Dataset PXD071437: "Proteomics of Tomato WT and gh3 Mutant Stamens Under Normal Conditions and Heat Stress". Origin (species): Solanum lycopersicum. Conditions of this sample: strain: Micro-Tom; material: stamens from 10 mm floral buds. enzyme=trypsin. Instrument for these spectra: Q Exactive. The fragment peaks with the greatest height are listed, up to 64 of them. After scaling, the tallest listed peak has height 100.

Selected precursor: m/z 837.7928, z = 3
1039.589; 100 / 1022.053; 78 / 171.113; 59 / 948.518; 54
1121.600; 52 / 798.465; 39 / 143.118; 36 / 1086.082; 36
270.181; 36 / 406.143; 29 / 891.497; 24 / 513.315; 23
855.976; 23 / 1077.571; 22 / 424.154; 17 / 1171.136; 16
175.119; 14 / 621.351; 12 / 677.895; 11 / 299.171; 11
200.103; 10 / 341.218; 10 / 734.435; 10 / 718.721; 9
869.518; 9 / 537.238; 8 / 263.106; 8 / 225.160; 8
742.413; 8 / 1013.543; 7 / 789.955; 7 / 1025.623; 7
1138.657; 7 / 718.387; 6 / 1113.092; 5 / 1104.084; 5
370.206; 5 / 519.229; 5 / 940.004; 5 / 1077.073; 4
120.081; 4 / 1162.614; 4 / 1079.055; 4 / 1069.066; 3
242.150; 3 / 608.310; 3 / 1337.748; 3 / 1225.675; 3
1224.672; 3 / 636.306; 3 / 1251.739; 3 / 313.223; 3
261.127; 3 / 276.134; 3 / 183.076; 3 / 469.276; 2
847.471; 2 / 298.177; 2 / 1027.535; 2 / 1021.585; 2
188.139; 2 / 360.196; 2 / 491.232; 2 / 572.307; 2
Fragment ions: 175.119 (y1 +R); 869.518 (y8); 1025.623 (y9 +R); 513.315 (y9^2); 621.351 (y11^2 +TD); 677.895 (y12^2 +L); 734.435 (y13^2 +L); 798.465 (y14^2 +Q); 855.976 (y15^2 +D); 891.497 (y16^2 +A); 948.518 (y17^2 +N); 1022.053 (y18^2 +F); 1086.082 (y19^2 +Q); 1121.600 (y20^2 +A); 1171.136 (y21^2 +V); 171.113 (b2 +AV); 270.181 (b3 +V); 341.218 (b4 +A); 469.276 (b5 +Q); 1027.535 (b19^2); 1224.672 (y11-NH3); 1337.748 (y12-NH3); 789.955 (y14-NH3^2); 847.471 (y15-NH3^2); 940.004 (y17-NH3^2); 1013.543 (y18-NH3^2); 1077.073 (y19-H2O^2); 1077.571 (y19-NH3^2); 1113.092 (y20-NH3^2); 1162.614 (y21-NH3^2); 143.118 (a2); 313.223 (a4); 200.103 (internal-AQ); 242.150 (internal-QL); 276.134 (internal-QF); 299.171 (internal-VAQ); 120.081 (imm F); 1225.675 (y11-NH3+i)
Interpretation: AVVAQFNADQLLTDRPQVSALVR 99%
Mass error: -1.6 ppm | Intensity explained: 72% | Bonds covered: 15 of 22 | From protein: Prohibitin (LOC101253149, A0A3Q7ISI0) | Measured neutral mass: 2510.357 Da | Order taken from the database: A1-V2, T13-D14, P16-S19, A20-V22